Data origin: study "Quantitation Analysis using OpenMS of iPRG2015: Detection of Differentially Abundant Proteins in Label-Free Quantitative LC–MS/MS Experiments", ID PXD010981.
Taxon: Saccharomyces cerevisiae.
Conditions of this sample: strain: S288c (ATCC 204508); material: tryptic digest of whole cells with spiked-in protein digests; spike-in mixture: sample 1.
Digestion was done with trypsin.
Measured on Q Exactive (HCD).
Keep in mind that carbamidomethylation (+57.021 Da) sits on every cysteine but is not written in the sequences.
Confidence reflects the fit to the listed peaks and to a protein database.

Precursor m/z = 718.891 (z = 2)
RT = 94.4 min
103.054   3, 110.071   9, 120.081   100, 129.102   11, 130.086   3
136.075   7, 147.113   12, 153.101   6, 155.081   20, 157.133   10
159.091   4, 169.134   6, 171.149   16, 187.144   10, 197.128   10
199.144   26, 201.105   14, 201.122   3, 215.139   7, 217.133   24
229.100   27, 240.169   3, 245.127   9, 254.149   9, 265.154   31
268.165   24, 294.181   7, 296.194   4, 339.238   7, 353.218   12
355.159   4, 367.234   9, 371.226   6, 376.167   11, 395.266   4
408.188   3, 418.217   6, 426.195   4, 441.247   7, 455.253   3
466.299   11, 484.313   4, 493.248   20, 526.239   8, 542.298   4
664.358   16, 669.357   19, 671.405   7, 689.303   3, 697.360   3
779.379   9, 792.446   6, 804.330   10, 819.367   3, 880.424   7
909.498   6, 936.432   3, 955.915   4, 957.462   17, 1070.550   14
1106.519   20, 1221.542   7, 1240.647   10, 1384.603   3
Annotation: 120.081 immonium F; 129.102 y1-H2O; 130.086 y1-NH3; 147.113 y1; 169.134 a2; 197.128 b2; 254.149 b3; 268.165 int. PGL; 294.181 y2; 339.238 a4; 367.234 b4; 371.226 int. GLLS; 441.247 y3; 542.298 y4; 669.357 y12^2+; 957.462 y8; 1070.550 y9; 1240.647 y11
Proposed sequence: VPGLLSNDVTFFK (almost certain)
Modifications: none
Calculated monoisotopic mass: 1435.7711 Da
Intensity explained: 39%
Bonds covered: 9 of 12
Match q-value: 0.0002
From protein: Nucleoporin NUP100/NSP100 (NUP100, Q02629)
Position in protein: 802-814
Likely co-fragmented peptide: FPPFSGHYDPETDFVWGR/3 at m/z 718.66, with 245.127 b2; 418.217 y3; 664.358 y5; 779.379 y6; 880.424 y7; 1106.519 y9